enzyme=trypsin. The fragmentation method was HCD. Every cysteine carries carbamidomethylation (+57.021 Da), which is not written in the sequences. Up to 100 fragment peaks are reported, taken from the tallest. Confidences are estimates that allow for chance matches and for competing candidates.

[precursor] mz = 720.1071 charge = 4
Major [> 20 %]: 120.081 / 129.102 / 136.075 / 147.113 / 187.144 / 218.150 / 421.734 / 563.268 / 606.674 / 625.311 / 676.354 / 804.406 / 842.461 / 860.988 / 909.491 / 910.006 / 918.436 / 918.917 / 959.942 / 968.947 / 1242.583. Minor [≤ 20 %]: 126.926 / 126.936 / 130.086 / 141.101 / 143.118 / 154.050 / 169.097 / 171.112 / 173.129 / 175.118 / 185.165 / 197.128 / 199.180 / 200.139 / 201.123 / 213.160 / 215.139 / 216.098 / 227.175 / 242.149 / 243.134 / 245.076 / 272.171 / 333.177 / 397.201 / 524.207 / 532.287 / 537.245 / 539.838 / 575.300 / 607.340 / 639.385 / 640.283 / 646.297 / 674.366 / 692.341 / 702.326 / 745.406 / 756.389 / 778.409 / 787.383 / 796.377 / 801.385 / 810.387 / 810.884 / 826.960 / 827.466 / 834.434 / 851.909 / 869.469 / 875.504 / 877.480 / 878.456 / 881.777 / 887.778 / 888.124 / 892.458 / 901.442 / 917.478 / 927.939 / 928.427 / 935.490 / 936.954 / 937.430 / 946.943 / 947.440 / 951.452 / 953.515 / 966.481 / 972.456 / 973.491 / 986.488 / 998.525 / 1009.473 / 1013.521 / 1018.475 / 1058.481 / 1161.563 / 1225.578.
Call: SM(ox)SNSGPHDLRPQPVTDTVPAVELDAK (fairly confident)
Modified residues: oxidation on M2; Calculated mass: 2876.3974 Da; Bond coverage: 11 of 26; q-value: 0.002; Order not shown by the fragments: S1-M2, S3-V15, T16-D17, E23-L24
Explained peaks: 147.113 y1 | 218.150 y2 | 333.177 y3 | 575.300 y5 | 674.366 y6 | 745.406 y7 | 842.461 y8 | 421.734 y8++ | 881.777 y25+++ | 810.387 b15++ | 918.436 b17++ | 968.947 b18++ | 646.297 b18+++ | 1018.475 b19++ | 129.102 y1-H2O | 130.086 y1-NH3 | 200.139 y2-H2O | 201.123 y2-NH3 | 909.491 y17-H2O++ | 801.385 b15-H2O++ | 851.909 b16-H2O++ | 959.942 b18-H2O++ | 1009.473 b19-H2O++ | 1058.481 b20-NH3++
Probable second peptide in the scan: KQQIEELEDELQITEDAK [z=3] - 563.268 y5 | 676.354 y6 | 756.389 b6 | 804.406 y7 | 869.469 b7 | 1161.563 y10 | 1242.583 b10